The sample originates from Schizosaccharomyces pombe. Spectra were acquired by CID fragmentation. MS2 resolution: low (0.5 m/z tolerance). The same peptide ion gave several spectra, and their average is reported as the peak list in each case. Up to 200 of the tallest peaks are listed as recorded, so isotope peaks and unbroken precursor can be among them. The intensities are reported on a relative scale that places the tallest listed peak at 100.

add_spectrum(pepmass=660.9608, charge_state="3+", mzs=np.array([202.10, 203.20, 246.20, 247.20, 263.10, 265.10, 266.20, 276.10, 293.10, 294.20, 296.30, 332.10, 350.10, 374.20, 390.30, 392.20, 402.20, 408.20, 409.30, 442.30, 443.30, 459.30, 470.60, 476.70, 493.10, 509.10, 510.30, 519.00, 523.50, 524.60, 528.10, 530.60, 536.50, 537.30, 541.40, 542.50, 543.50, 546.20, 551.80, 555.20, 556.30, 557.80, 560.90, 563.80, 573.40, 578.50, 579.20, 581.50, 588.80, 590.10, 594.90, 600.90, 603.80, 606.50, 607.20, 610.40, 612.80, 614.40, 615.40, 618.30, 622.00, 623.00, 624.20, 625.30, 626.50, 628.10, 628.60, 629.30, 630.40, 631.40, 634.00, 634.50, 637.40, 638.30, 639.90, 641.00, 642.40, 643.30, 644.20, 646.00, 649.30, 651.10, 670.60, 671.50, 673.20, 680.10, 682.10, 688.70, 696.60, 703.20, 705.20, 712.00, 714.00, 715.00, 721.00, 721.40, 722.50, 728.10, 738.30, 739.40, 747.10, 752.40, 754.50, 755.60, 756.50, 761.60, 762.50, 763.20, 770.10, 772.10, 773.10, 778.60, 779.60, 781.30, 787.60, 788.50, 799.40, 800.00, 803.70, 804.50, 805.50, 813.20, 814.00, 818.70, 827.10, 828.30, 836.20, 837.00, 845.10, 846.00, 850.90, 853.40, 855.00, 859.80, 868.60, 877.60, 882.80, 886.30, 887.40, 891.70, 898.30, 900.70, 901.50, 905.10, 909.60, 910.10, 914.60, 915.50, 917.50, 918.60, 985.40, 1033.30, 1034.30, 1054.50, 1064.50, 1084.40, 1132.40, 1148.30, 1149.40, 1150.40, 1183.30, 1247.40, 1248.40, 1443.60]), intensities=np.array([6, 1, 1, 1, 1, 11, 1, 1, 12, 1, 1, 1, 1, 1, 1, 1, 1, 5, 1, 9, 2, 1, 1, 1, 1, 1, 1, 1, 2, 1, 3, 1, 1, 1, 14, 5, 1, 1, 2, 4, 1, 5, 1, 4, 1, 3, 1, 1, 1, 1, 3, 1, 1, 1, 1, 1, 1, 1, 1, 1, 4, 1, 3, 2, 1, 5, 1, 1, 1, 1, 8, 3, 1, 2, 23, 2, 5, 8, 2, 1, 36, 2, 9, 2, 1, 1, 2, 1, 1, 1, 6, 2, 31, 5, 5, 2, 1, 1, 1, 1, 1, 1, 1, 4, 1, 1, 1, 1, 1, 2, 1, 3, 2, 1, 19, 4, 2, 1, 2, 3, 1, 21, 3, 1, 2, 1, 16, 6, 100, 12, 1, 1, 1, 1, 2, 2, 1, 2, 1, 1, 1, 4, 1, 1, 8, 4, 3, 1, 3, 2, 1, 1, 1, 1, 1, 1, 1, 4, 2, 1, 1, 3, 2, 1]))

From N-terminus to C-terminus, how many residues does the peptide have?
It contains 17 residues.

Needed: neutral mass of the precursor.
1979.861 Da. Working: subtract the proton mass 1.00728 from the m/z, then multiply by 3.

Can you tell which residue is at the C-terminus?
K, lysine.

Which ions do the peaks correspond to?
mz,ion
442.30,y4
541.40,y5 +V
917.50,y8 +NM[Oxidation]D
578.50,y10^2+ +TH
622.00,y11^2+ +S
670.60,y12^2+ +P
714.00,y13^2+ +S
787.60,y14^2+ +M[Oxidation]
845.10,y15^2+ +D
293.10,b2 +YE
408.20,b3 +D
555.20,b4 +M[Oxidation]
721.00,b12^2+
868.60,b15^2+ +VPV
836.20,y15-18^2+
624.20,b5-18
265.10,a2
409.30,b3 isotope
443.30,y4 isotope
542.50,y5 isotope
556.30,b4 isotope
625.30,b5-18 isotope
918.60,y8 isotope

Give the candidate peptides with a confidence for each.
YEDM[Oxidation]SPSTHNM[Oxidation]DVPVVK - almost certain

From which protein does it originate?
Eukaryotic translation initiation factor 5A-1 (tif51a, P56289), residues 71 to 87 (not unique: other genes encoding it, 1).

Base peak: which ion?
mz=845.10; ion=y15^2+; description=the last 15 residues (DMSPSTHNMDVPVVK), charge 2+

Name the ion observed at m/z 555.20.
The ion b4 gives the peak at m/z 555.20; it corresponds to the first 4 residues (YEDM), charge 1+.

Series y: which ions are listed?
y4, y5, y8, y10, y11, y12, y13, y14 and y15.